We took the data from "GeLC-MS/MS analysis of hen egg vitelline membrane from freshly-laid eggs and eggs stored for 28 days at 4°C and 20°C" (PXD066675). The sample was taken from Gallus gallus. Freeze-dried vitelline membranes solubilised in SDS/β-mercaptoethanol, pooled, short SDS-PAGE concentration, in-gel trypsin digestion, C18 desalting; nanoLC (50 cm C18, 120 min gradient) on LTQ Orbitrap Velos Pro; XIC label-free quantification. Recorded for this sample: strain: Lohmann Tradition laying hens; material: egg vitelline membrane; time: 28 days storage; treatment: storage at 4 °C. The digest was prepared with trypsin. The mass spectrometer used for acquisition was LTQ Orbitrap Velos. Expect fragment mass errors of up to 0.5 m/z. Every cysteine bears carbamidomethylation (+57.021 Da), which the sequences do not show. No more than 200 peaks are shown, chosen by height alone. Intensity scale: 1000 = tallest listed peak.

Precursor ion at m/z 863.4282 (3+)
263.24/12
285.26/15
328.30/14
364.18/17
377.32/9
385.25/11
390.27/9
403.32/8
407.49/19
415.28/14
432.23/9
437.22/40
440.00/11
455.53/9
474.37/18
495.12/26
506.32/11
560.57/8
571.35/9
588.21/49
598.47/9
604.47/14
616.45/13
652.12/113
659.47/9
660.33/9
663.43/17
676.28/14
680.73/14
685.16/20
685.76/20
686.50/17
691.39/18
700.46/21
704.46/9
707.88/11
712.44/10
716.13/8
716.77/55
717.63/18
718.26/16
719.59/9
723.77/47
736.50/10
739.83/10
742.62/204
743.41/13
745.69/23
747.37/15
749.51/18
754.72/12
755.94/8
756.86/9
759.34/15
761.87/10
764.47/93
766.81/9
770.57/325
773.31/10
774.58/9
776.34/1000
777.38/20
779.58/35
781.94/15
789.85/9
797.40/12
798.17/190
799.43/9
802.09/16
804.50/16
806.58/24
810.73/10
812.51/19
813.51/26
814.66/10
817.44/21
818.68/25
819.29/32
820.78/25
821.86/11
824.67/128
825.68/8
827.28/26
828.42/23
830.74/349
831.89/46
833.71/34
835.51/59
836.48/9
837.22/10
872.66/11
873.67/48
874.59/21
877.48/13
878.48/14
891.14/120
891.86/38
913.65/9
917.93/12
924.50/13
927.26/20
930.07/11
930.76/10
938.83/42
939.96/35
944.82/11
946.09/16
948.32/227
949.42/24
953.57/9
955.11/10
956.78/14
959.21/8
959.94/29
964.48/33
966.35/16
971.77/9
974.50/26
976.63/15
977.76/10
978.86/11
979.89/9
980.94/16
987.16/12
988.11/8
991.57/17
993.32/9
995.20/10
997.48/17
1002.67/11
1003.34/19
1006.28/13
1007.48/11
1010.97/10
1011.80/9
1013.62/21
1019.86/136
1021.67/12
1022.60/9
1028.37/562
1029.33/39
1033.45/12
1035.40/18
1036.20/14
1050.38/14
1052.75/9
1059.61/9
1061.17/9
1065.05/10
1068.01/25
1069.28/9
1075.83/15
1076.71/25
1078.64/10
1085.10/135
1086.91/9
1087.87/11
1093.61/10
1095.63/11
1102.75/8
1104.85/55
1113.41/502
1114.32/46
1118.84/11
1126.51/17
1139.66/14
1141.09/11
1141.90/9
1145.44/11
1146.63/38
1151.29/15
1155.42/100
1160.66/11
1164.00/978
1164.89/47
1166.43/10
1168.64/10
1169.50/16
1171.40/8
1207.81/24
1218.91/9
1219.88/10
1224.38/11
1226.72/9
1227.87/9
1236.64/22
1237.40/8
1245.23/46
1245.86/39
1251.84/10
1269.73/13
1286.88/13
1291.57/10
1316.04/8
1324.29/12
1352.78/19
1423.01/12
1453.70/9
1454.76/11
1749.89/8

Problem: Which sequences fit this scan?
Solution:
1. VYTGLCNWYEKWDRLTLSQR (0.99)

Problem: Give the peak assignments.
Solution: 873.67: y7, 437.22: y7++, 652.12: y10++, 798.17: y12++, 891.14: y13++, 948.32: y14++, 1028.37: y15++, 1113.41: y17++, 742.62: y17+++, 1164.00: y18++, 776.34: y18+++, 1245.23: y19++, 830.74: y19+++, 1207.81: b19++, 700.46: y6-NH3, 1019.86: y15-NH3++, 1155.42: y18-NH3++, 824.67: y19-H2O+++, 874.59: y7 isotope